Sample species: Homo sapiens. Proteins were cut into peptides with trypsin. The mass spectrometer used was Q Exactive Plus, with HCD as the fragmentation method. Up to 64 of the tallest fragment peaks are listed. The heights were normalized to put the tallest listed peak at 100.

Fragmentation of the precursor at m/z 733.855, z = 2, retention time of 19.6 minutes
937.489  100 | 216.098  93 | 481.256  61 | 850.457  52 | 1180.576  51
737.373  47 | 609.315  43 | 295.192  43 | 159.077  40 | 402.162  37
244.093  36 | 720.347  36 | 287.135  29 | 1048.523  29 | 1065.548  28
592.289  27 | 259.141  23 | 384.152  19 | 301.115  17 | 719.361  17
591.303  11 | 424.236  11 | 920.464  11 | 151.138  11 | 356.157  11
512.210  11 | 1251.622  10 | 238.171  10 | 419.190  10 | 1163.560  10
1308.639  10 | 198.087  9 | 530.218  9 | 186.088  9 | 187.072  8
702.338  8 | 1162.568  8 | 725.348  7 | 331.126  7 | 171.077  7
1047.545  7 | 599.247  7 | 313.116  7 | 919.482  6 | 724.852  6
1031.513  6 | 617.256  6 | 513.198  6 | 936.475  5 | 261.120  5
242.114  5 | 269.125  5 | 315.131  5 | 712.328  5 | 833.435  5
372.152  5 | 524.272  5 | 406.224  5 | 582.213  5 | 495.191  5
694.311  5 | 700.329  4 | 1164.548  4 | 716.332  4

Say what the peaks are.
151.138 is y1+ | 159.077 is b2+ | 186.088 is internal QG | 187.072 is internal AD | 198.087 is b3-H2O+ | 216.098 is b3+ | 238.171 is y2+ | 244.093 is internal DQ | 259.141 is a4+ | 269.125 is b4-H2O+ | 287.135 is b4+ | 295.192 is y3+ | 301.115 is internal GGAD | 313.116 is internal DQS-H2O | 315.131 is internal ADQ | 331.126 is internal DQS | 372.152 is internal GADQ | 384.152 is b5-H2O+ | 402.162 is b5+ | 406.224 is y4-H2O+ | 424.236 is y4+ | 481.256 is y5+ | 512.210 is b6-H2O+ | 513.198 is b6-NH3+ | 524.272 is y10-H2O++ | 530.218 is b6+ | 591.303 is y6-H2O+ | 592.289 is y6-NH3+ | 599.247 is b7-H2O+ | 609.315 is y6+ | 617.256 is b7+ | 712.328 is b8-H2O+ | 719.361 is y7-H2O+ | 720.347 is y7-NH3+ | 724.852 is parent-H2O++ | 725.348 is parent-NH3++ | 737.373 is y7+ | 833.435 is y8-NH3+ | 850.457 is y8+ | 919.482 is y9-H2O+ | 920.464 is y9-NH3+ | 937.489 is y9+ | 1047.545 is y10-H2O+ | 1048.523 is y10-NH3+ | 1065.548 is y10+ | 1162.568 is y11-H2O+ | 1180.576 is y11+ | 1251.622 is y12+ | 1308.639 is y13+

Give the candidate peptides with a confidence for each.
1) TGGADQSLQQGEGSK(+4) (99%)

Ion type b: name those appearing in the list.
b2, b3, b4, b5, b6 and b7.

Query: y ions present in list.
y1, y2, y3, y4, y5, y6, y7, y8, y9, y10, y11, y12 and y13.

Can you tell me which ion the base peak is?
The signal at m/z 937.489 corresponds to y9+, namely the last 9 residues (SLQQGEGSK), charge 1+.

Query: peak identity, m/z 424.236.
The signal at m/z 424.236 is annotated y4+: the last 4 residues (EGSK), charge 1+.